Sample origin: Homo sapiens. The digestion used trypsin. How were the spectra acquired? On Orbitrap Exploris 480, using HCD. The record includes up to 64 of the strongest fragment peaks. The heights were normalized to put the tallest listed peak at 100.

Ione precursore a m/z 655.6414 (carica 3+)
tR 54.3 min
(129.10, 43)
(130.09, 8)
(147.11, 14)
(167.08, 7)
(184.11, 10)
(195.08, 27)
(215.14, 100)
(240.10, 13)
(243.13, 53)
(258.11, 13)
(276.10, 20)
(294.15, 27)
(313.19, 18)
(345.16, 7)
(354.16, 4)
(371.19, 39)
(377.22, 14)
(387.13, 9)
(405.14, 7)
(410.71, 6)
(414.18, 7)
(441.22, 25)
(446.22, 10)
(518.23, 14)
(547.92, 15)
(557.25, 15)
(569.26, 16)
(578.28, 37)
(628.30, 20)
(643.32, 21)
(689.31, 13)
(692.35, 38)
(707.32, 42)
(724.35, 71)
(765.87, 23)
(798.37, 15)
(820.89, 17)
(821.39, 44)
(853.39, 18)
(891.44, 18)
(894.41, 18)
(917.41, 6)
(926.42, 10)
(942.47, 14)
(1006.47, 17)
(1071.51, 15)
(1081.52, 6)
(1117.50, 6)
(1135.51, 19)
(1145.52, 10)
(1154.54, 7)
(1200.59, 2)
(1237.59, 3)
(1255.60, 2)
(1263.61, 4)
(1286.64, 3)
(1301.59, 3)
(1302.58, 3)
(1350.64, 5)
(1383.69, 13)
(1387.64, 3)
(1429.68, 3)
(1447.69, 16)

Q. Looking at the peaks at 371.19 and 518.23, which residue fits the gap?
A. The gap comes to 147.04. The residue that fits is methionine (M) with oxidation, residue mass 147.04.

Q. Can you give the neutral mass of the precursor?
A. 1963.902 Da, the result of (m/z minus 1.00728) times 3.

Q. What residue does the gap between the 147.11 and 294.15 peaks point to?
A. The peaks are 147.04 apart, matching methionine (M) with oxidation with residue mass 147.04.

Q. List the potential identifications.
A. LEQM[Oxidation]PSKEDAIEHFM[Oxidation]K
How sure: 99%

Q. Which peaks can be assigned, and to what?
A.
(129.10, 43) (y1-H2O)
(130.09, 8) (y1-NH3)
(147.11, 14) (y1)
(167.08, 7) (?)
(184.11, 10) (?)
(195.08, 27) (?)
(215.14, 100) (a2)
(240.10, 13) (int EQ-H2O)
(243.13, 53) (b2)
(258.11, 13) (int EQ)
(276.10, 20) (int QM[Oxidation])
(294.15, 27) (y2)
(313.19, 18) (int PSK)
(345.16, 7) (y5-H2O^2+)
(354.16, 4) (y5^2+)
(371.19, 39) (b3)
(377.22, 14) (y3-CH4SO)
(387.13, 9) (int EQM[Oxidation]-H2O)
(405.14, 7) (int EQM[Oxidation])
(410.71, 6) (y6^2+)
(414.18, 7) (int EHF)
(441.22, 25) (y3)
(446.22, 10) (y7^2+)
(518.23, 14) (b4)
(547.92, 15) (?)
(557.25, 15) (int PSKED)
(569.26, 16) (?)
(578.28, 37) (y4)
(628.30, 20) (int PSKEDA)
(643.32, 21) (y5-CH4SO)
(689.31, 13) (y5-H2O)
(692.35, 38) (y12-CH4SO^2+)
(707.32, 42) (y5)
(724.35, 71) (y12^2+)
(765.87, 23) (?)
(798.37, 15) (?)
(820.89, 17) (?)
(821.39, 44) (?)
(853.39, 18) (y14-NH3^2+)
(891.44, 18) (y7)
(894.41, 18) (y15-CH4SO^2+)
(917.41, 6) (y15-H2O^2+)
(926.42, 10) (y15^2+)
(942.47, 14) (y8-CH4SO)
(1006.47, 17) (y8)
(1071.51, 15) (y9-CH4SO)
(1081.52, 6) (b10-CH4SO)
(1117.50, 6) (y9-H2O)
(1135.51, 19) (y9)
(1145.52, 10) (b10)
(1154.54, 7) (?)
(1200.59, 2) (?)
(1237.59, 3) (?)
(1255.60, 2) (?)
(1263.61, 4) (y10)
(1286.64, 3) (y11-CH4SO)
(1301.59, 3) (?)
(1302.58, 3) (?)
(1350.64, 5) (y11)
(1383.69, 13) (y12-CH4SO)
(1387.64, 3) (b12)
(1429.68, 3) (y12-H2O)
(1447.69, 16) (y12)